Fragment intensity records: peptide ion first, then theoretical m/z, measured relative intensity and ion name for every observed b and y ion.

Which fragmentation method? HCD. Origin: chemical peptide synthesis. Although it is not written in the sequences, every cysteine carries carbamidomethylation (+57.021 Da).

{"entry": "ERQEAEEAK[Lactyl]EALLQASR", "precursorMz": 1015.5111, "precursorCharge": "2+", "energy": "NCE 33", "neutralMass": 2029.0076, "MZ": [175.119,262.151,286.151,333.188,461.247,543.252,574.331,636.789,672.307,687.415,743.332,758.452,872.374,887.495,943.412,950.990,1087.611,1158.648,1272.570,1287.690,1343.607,1416.733,1456.691,1487.770,1569.776,1616.813,1744.871,1768.871], "RelativeIntensity": [523,100,73,105,218,252,236,118,173,95,231,363,205,141,86,999,162,339,207,394,93,233,113,354,135,118,178,89], "ann": ["y1","y2","b2","y3","y4","b4","y5","b10^2","b11^2","y6","b6","y7","b7","y8","b8","y16^2","y9","y10","b10","y11","b11","y12","b12","y13","b13","y14","y15","b15"]}

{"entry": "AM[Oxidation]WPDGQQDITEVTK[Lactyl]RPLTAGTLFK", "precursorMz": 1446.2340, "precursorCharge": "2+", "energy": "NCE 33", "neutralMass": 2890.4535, "MZ": [147.113,219.080,294.181,405.159,407.265,508.313,565.334,636.372,737.419,947.556,1103.657,1138.118,1195.632,1244.158,1303.773,1404.821,1503.889,1632.932,1733.980,1962.091], "RelativeIntensity": [237,999,633,401,229,126,256,345,199,467,286,361,184,613,236,506,305,210,380,199], "ann": ["y1","b2","y2","b3","y3","y4","y5","y6","y7","y9","y10","y20^2","y21^2","y22^2","y11","y12","y13","y14","y15","y17"]}

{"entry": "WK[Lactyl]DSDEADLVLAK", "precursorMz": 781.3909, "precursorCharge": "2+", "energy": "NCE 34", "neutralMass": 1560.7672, "MZ": [147.113,218.150,331.234,387.203,417.169,430.302,502.230,510.201,543.386,589.262,658.413,688.351,704.289,708.338,729.451,833.331,858.493,973.520,1019.395,1060.552,1132.479,1175.579,1231.548,1375.695], "RelativeIntensity": [309,558,727,397,14,398,134,17,284,16,185,22,42,33,258,128,188,163,233,399,88,999,35,303], "ann": ["y1","y2","y3","b2","b6^2","y4","b3","b8^2","y5","b4","y6","y12^2","b5","b12^2","y7","b6","y8","y9","b8","y10","b9","y11","b10","y12"]}

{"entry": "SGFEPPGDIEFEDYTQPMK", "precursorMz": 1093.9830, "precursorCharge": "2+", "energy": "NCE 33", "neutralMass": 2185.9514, "MZ": [145.061,147.113,278.153,292.129,375.206,421.172,503.265,518.225,604.312,767.376,835.374,882.403,883.901,1011.445,1158.514,1287.556,1400.640,1766.794], "RelativeIntensity": [38,254,184,247,999,45,48,44,90,151,40,87,219,87,79,92,46,44], "ann": ["b2","y1","y2","b3","y3","b4","y4","b5","y5","y6","y14^2","y7","y15^2","y8","y9","y10","y11","y15"]}

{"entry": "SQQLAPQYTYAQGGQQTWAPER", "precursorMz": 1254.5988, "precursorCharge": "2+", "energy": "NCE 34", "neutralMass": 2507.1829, "MZ": [175.119,216.098,344.156,401.214,457.241,472.251,528.278,658.331,759.378,1072.517,1129.538,1257.597,1328.634,1491.698,1592.745,1755.808,1980.920], "RelativeIntensity": [372,543,999,917,423,471,181,279,335,267,882,460,608,412,447,256,973], "ann": ["y1","b2","b3","y3","b4","y4","b5","y5","y6","y9","y10","y11","y12","y13","y14","y15","y17"]}

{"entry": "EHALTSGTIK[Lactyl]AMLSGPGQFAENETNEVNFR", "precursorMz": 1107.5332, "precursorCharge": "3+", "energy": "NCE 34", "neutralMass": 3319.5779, "MZ": [175.119,267.109,322.187,338.146,436.230,451.230,535.299,552.278,591.312,664.341,778.384,797.379,879.432,910.463,1008.474,1110.579,1122.517,1181.616,1251.560,1272.108,1312.657,1322.597,1469.666], "RelativeIntensity": [999,489,158,438,326,149,330,126,130,201,191,260,323,202,296,381,649,482,679,164,199,641,756], "ann": ["y1","b2","y2","b3","y3","b4","y4","b5","b11^2","y5","y6","b8","y7","b9","y8","b10","y9","b11","y10","b24^2","b12","y11","y12"]}

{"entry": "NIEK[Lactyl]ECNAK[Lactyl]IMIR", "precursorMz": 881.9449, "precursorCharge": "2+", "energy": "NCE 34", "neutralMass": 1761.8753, "MZ": [175.119,228.134,288.203,357.177,419.243,532.328,557.293,686.336,732.444,803.481,917.524], "RelativeIntensity": [782,840,309,442,999,632,148,88,599,483,678], "ann": ["y1","b2","y2","b3","y3","y4","b4","b5","y5","y6","y7"]}

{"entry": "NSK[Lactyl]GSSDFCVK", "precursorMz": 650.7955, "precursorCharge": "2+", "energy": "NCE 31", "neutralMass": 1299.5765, "MZ": [147.113,202.082,246.181,334.657,402.198,421.689,577.743,899.393], "RelativeIntensity": [999,143,250,58,154,9,18,201], "ann": ["y1","b2","y2","y5^2","b3","y7^2","b10^2","y8"]}

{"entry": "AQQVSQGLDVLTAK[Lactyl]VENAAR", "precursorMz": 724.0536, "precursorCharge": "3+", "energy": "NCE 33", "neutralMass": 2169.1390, "MZ": [175.119,200.103,246.156,317.193,328.162,427.230,430.235,431.236,514.262,516.278,560.279,642.321,659.347,699.342,812.426,859.463,927.453,930.500,1026.521,1031.548,1139.605,1144.632,1243.700,1358.727,1528.833], "RelativeIntensity": [272,348,84,88,390,235,119,331,71,21,647,95,919,78,79,658,270,676,132,999,38,333,64,89,41], "ann": ["y1","b2","y2","y3","b3","b4","y7^2","y4","b5","y9^2","y5","b6","y6","b7","b8","y7","b9","y8","b10","y9","b11","y10","y11","y12","y14"]}